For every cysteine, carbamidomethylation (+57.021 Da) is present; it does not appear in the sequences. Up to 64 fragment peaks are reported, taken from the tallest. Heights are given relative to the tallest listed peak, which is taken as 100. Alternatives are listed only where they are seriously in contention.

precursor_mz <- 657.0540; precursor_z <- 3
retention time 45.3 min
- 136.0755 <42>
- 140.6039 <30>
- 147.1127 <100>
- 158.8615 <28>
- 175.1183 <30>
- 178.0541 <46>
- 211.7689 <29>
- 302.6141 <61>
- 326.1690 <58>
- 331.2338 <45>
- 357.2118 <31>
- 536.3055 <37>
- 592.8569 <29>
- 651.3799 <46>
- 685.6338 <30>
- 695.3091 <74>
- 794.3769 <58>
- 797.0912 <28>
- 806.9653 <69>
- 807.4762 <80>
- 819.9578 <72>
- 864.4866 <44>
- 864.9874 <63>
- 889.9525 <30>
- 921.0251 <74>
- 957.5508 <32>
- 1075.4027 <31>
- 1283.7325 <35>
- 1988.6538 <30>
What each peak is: y1 = 147.1127; y3 = 331.2338; y14++ = 806.9653; y15++ = 864.4866; y16++ = 921.0251; b3 = 357.2118; b10++ = 592.8569; b14++ = 819.9578; precursor-NH3+++ = 651.3799; internal PLD = 326.1690; imm Y = 136.0755; y15++ M+1 = 864.9874
Best candidate: KLDKRPGLYLEPLDLAK (0.90)
Modifications: none; Molecular formula: C91H153N23O25; Precursor error: -0.3 ppm; Share of listed intensity explained: 49%; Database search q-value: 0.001; Organism: Aspergillus brasiliensis; Neutral mass: 1968.140 Da; Residues whose order the peaks leave open: K4-L10, E11-D14, L15-A16

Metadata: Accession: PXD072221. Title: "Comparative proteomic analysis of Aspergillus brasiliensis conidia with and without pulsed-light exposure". Organism(s): Aspergillus brasiliensis CBS 101740. Experimental condition: strain: CBS 101740; material: conidia; treatment: untreated control; dose: 0 J/cm2. Digest: trypsin. Spectra from Q Exactive HF.